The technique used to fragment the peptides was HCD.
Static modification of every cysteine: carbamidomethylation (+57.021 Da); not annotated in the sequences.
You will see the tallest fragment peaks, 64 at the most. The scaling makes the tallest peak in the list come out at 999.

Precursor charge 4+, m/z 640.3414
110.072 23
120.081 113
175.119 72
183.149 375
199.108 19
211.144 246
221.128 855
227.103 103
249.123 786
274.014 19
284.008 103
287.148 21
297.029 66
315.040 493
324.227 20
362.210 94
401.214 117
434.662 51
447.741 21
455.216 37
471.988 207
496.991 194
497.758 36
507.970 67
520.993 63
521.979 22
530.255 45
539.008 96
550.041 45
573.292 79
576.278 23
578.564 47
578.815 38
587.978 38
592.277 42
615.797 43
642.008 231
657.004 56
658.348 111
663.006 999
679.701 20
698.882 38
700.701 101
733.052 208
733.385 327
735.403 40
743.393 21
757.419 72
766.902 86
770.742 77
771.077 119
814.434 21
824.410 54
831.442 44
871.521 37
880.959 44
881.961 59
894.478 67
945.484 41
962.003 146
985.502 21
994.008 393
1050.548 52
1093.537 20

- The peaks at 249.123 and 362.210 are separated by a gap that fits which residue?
  The step is 113.087; leucine or isoleucine (L/I) has residue mass 113.084 and matches it.

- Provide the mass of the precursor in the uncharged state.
  The value is 2557.336 Da, the product of (m/z − 1.00728) and 4.

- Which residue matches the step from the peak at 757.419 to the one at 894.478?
  The step is 137.059; histidine (H) has residue mass 137.059 and matches it.

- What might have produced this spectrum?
  1. TFLPLPEIDHIM[Oxidation]QLHVKEPER (confident)

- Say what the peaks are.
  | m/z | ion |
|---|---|
| 663.006 | y16+++ |
| 221.128 | a2 |
| 249.123 | b2 |
| 994.008 | y16++ |
| 183.149 | internal LP-CO |
| 733.385 | y18+++ M+1 |
| 211.144 | internal LP |
| 733.052 | y18+++ |
| 962.003 | y16-CH4SO++ |
| 771.077 | y19+++ M+1 |
| 401.214 | y3 |
| 120.081 | Imm-F |
| 658.348 | y5 |
| 227.103 | internal PE |
| 700.701 | y17+++ |
| 362.210 | b3 |
| 766.902 | y12++ |
| 770.742 | y19+++ |
| 757.419 | y6 |
| 175.119 | y1 |
| 894.478 | y7 |
| 824.410 | y13++ |
| 1050.548 | y17++ |
| 530.255 | y4 |
| 550.041 | y18++++ |
| 880.959 | y14++ |
| 945.484 | y15++ |
| 455.216 | internal PEID |
| 110.072 | Imm-H |
| 985.502 | y16-NH3++ |
| 447.741 | y7++ |
| 324.227 | internal LPL |
| 199.108 | internal PE-CO |